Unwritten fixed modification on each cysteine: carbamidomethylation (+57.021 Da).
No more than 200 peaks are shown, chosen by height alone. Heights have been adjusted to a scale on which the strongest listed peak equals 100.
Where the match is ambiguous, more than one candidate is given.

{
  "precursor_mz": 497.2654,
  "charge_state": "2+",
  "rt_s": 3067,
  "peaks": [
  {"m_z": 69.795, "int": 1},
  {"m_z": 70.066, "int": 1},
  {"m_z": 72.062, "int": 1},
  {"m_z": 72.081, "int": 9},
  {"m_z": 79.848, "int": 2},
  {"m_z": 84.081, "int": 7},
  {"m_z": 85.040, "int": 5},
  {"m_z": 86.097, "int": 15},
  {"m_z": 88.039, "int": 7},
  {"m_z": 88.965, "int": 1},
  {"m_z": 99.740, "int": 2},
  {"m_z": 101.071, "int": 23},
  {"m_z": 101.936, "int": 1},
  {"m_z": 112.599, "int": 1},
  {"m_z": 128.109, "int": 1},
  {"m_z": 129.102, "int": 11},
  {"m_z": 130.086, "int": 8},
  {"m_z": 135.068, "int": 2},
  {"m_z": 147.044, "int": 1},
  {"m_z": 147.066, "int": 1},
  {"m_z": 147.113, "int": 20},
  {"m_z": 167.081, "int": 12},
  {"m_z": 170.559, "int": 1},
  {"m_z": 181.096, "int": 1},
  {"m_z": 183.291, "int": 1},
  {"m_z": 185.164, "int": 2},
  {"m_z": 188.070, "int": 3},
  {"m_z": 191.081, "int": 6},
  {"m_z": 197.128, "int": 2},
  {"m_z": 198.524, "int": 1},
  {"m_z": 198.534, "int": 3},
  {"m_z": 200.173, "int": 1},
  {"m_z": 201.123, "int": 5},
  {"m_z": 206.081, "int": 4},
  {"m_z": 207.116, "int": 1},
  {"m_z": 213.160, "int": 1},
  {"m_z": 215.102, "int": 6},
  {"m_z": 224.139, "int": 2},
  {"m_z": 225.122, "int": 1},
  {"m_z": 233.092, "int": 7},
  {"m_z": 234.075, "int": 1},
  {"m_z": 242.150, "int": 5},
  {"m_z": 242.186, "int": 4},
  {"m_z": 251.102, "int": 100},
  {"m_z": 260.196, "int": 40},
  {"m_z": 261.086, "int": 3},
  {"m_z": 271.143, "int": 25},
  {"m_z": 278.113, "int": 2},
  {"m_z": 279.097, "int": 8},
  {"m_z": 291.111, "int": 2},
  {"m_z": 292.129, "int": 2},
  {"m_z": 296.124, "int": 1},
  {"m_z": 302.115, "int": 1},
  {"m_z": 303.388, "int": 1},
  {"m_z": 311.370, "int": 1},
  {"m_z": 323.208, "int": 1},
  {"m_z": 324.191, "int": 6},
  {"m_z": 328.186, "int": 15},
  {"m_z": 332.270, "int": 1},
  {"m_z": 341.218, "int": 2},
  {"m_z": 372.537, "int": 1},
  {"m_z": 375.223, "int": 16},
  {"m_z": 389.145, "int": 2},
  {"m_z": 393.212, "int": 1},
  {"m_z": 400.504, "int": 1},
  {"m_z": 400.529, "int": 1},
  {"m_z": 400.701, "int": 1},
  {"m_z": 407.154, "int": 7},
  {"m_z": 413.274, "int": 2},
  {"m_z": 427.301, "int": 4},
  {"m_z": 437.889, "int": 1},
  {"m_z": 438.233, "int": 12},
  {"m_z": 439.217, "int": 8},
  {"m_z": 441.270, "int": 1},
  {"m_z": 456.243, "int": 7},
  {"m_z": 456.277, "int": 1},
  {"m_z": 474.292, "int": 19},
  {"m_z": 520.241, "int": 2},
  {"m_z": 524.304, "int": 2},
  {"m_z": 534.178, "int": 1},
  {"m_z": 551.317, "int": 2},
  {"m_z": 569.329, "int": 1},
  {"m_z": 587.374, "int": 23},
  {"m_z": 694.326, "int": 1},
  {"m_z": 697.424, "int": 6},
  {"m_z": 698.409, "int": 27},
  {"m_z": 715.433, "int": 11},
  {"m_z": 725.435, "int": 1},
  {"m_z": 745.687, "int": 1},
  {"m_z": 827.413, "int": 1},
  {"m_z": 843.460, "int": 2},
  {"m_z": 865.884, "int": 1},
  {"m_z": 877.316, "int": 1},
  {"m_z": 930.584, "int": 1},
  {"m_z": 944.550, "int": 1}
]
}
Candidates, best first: {"DYQLVDIK": "99%"}
Modified residues: none; Elemental formula: C45H72N10O15; Calculated mass: 992.5179 Da; Error: -1.6 ppm; Bonds covered: 6 of 7; Species: Schistosoma mansoni
Fragment assignments: 72.081: Imm-V; 84.081: Imm-K-NH3; 86.097: Imm-L/I; 88.039: a1+; 101.071: Imm-Q; 129.102: y1-H2O+; 130.086: y1-NH3+; 147.113: y1+; 185.164: int. LV-CO; 213.160: int. LV; 215.102: int. VD; 242.150: int. QL; 242.186: y2-H2O+; 251.102: a2+; 260.196: y2+; 261.086: b2-H2O+; 279.097: b2+; 292.129: int. YQ; 328.186: int. LVD; 341.218: int. QLV; 375.223: y3+; 389.145: b3-H2O+; 407.154: b3+; 441.270: int. LVDI; 456.243: int. QLVD; 456.277: y4-H2O+; 474.292: y4+; 520.241: b4+; 587.374: y5+; 697.424: y6-H2O+; 698.409: y6-NH3+; 715.433: y6+

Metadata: Sampled organism(s): Schistosoma mansoni. Dissected worm fragments were sonicated, denatured with RapiGest, reduced, alkylated and trypsin-digested; 700 ng of peptides per run were separated over a 90 min gradient on a Q Exactive HF in positive mode with Top16 DDA. Conditions of this sample: material: esophageal fragment of adult worm; time: adult, 45 days after mouse infection. The protease here was trypsin. The instrument in this experiment was Q Exactive HF.